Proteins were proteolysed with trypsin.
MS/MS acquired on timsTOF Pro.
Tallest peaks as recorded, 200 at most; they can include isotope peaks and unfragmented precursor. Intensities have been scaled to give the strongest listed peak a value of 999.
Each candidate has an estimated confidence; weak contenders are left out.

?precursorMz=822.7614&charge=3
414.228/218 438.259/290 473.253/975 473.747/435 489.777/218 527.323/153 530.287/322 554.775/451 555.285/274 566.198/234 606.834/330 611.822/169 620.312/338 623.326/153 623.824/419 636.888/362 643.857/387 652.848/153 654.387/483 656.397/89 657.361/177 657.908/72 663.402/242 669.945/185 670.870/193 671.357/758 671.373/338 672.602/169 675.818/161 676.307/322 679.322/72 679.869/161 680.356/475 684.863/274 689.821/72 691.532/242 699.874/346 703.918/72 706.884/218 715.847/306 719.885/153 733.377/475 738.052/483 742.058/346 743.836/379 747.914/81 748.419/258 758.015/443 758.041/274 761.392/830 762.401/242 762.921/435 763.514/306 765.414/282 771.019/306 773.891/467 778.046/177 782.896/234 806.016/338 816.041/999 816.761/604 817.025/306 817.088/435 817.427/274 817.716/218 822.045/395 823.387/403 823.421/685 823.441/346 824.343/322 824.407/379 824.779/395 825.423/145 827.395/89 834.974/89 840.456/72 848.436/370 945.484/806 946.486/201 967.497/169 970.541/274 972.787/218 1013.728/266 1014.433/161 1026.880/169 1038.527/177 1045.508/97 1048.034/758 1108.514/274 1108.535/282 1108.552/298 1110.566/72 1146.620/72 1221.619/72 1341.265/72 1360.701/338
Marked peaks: 620.312 (y6), 848.436 (y8 +DI), 945.484 (y9 +P), 473.253 (y9^2+), 1108.552 (y10 +Y), 554.775 (y10^2+), 1221.619 (y11 +I), 782.896 (y15^2+), 414.228 (b4), 527.323 (b5 +I), 623.326 (b12^2+), 679.869 (b13^2+ +I), 761.392 (b14^2+ +Y), 652.848 (y12-18^2+), 773.891 (y15-18^2+), 670.870 (b13-18^2+), 671.357 (b13-17^2+), 816.761 (precursor-18^3+), 817.088 (precursor-18^3+ iso1), 817.427 (precursor-18^3+ iso2), 946.486 (y9 iso1)
First choice: KLN[Deamidated]GIDFLGQGTIYPDIVESGTK
Chance of being right: 0.45
Alternatives: none close
Precursor neutral mass: 2465.262 Da